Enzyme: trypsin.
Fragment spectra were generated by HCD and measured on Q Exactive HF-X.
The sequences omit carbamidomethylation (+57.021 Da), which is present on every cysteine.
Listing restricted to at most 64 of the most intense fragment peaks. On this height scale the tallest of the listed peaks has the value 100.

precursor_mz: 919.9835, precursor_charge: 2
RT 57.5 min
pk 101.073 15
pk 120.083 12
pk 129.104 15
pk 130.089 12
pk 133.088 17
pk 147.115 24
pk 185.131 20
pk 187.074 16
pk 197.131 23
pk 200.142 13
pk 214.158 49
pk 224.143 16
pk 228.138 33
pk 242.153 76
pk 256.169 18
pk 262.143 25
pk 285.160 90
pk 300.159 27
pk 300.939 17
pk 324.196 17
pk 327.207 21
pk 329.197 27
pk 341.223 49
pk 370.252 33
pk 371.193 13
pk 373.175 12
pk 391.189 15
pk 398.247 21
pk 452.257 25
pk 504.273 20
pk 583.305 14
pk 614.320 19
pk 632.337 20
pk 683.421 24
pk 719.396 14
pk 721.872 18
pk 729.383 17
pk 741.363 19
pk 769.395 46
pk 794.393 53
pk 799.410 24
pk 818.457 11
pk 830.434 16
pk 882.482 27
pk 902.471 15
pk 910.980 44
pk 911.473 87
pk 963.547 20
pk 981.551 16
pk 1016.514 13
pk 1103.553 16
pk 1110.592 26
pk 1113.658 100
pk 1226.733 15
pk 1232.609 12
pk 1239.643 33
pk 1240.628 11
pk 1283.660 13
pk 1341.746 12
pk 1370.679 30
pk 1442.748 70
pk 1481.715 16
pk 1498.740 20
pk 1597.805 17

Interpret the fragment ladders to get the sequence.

A neutral mass of 1837.952 Da follows from the precursor at m/z 919.9835 with charge 2+.

From a start of water plus a proton (19.018), the y ions read from the C-terminal end:
y1 147.115: +128.097 = K
y2 262.143: +115.028 = D
y3 391.189: +129.046 = E
y4 504.273: +113.084 = L/I
y5 632.337: +128.064 = Q
y6 769.395: +137.058 = H
y7 882.482: +113.087 = L/I
y8 981.551: +99.069 = V
y9 1110.592: +129.041 = E
y10 1239.643: +129.051 = E
y11 1370.679: +131.036 = M
y12 1498.740: +128.061 = Q
y13 1597.805: +99.065 = V
The gap from the last y ion to the whole peptide (MH+) is 241.15, which corresponds to a gap that could be L/I + Q

The b series is read from the N-terminus and starts from a proton (1.007):
b2 242.153: +241.146 = a gap that could be L/I + Q
b3 341.223: +99.070 = V

Partial sequence: [gap 241.146]VQMEEVLHQLEDK. L = Leu or Ile.

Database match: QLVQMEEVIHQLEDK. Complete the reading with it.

Gap 241.146 -> QL (241.143)
Whole peptide: calculated 1837.924 Da, measured 1837.952.

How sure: 0.99
Matched peaks:
101.073 → a1
129.104 → y1-H2O
130.089 → y1-NH3
147.115 → y1
200.142 → int. VQ-CO
214.158 → a2
224.143 → b2-H2O
228.138 → int. VQ
242.153 → b2
262.143 → y2
324.196 → b3-NH3
341.223 → b3
373.175 → y3-H2O
391.189 → y3
452.257 → b4-NH3
504.273 → y4
583.305 → b5-NH3
614.320 → y5-H2O
632.337 → y5
741.363 → y12-NH3++
769.395 → y6
799.410 → y13++
882.482 → y7
910.980 → p-H2O++
911.473 → p-NH3++
963.547 → y8-H2O
981.551 → y8
1110.592 → y9
1239.643 → y10
1370.679 → y11
1481.715 → y12-NH3
1498.740 → y12
1597.805 → y13
Looks chimeric with: IGNLPIESWTGPLDAEK, charge 2, m/z 920.49; its peaks: b3 285.160, b4 398.247, y7 729.383, y8 830.434, y9 1016.514, y10 1103.553